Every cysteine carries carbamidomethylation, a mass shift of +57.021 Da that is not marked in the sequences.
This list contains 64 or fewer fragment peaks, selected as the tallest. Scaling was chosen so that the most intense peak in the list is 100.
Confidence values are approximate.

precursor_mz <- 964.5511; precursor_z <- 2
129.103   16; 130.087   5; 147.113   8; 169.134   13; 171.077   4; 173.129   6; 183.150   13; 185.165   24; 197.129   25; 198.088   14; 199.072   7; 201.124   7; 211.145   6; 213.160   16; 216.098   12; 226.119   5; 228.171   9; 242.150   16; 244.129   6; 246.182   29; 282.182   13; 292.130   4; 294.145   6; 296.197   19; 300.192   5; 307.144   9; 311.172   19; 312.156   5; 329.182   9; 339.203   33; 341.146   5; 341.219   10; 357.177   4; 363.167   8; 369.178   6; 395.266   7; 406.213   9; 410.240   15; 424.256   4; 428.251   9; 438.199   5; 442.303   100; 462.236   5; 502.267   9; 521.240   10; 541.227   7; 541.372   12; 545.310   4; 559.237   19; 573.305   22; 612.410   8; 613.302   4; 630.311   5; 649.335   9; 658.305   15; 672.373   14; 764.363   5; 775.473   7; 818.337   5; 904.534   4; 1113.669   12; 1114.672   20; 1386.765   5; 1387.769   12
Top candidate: VLQSLGSEPIQYAVPVVK isolated at M+1, very likely
Formula: C89H147N21O26; Bonds covered: 11 of 17; Protein: Unconventional myosin-Ic (Myo1c, Q9WTI7); Taxon: Mus musculus; Stretches of unproven order: V1-L2, G6-E8, P9-Q11, P15-V16
Ions assigned: 129.10 is y1-H2O | 130.09 is y1-NH3 | 147.11 is y1 | 185.17 is a2 | 213.16 is b2 | 228.17 is y2-H2O | 246.18 is y2 | 296.20 is int(VPV) | 311.17 is int(LQS-H2O) | 329.18 is int(LQS) | 339.20 is int(PIQ) | 341.22 is b3 | 363.17 is int(QYA) | 395.27 is int(VPVV) | 410.24 is b4-H2O | 428.25 is b4 | 442.30 is y4 | 462.24 is int(QYAV) | 502.27 is int(PIQY) | 541.37 is y5 | 573.31 is int(PIQYA) | 612.41 is y6 | 672.37 is int(PIQYAV) | 775.47 is y7 | 1113.67 is y10 | 1114.67 is y10 iso1 | 1386.77 is y13 | 1387.77 is y13 iso1

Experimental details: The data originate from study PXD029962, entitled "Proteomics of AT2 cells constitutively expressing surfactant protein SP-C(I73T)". The sample derives from Mus musculus. Sample details: strain: C57BL/6J; material: isolated lung alveolar type 2 cells; genotype: wild type (WT/CreERT). enzyme=trypsin. Instrument: Q Exactive HF (fragmentation by HCD).